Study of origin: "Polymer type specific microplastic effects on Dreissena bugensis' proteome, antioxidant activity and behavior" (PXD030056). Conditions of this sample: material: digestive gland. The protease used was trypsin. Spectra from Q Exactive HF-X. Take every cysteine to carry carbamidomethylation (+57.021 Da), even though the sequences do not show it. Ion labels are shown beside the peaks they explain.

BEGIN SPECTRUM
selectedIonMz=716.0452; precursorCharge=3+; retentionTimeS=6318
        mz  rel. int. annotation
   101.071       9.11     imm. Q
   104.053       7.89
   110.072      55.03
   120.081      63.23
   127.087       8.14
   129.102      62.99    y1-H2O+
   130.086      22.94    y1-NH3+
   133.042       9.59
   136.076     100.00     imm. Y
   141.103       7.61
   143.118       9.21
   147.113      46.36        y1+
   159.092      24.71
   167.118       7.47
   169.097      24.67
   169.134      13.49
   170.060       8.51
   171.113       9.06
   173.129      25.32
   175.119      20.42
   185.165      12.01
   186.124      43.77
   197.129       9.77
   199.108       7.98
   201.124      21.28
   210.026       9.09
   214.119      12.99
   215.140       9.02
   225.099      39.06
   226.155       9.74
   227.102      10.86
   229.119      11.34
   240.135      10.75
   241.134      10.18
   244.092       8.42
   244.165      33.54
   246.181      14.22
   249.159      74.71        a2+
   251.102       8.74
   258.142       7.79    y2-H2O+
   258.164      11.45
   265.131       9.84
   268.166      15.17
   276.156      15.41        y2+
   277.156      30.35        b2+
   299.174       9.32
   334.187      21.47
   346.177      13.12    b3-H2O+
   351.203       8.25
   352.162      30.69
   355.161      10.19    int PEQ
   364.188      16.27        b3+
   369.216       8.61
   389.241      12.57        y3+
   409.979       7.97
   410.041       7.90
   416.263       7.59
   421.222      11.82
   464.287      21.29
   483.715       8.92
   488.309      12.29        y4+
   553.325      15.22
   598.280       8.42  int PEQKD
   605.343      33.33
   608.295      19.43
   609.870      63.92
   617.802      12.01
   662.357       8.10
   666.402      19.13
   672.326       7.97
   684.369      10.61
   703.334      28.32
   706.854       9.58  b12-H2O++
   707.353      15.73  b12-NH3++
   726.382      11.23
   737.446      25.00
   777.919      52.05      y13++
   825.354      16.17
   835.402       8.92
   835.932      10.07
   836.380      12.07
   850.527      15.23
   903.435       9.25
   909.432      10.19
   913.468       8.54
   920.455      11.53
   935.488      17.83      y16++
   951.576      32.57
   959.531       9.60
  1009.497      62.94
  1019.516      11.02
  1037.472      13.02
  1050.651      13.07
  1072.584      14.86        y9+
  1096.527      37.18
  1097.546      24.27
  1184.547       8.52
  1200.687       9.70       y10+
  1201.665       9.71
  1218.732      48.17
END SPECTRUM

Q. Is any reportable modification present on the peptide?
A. No modifications to list.

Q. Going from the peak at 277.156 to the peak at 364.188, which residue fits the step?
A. Gap 87.032: serine (S), residue mass 87.032.

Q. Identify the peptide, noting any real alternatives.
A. LYSIDPEQKDQLVEVIEK (confidence 99%)

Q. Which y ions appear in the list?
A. y1, y2, y3, y4, y9, y10, y13 and y16.

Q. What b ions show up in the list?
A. b2 and b3.

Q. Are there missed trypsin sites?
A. 1 missed, following K9.

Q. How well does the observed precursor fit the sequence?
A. The error is -3.1 ppm, given a calculated m/z of 716.0474.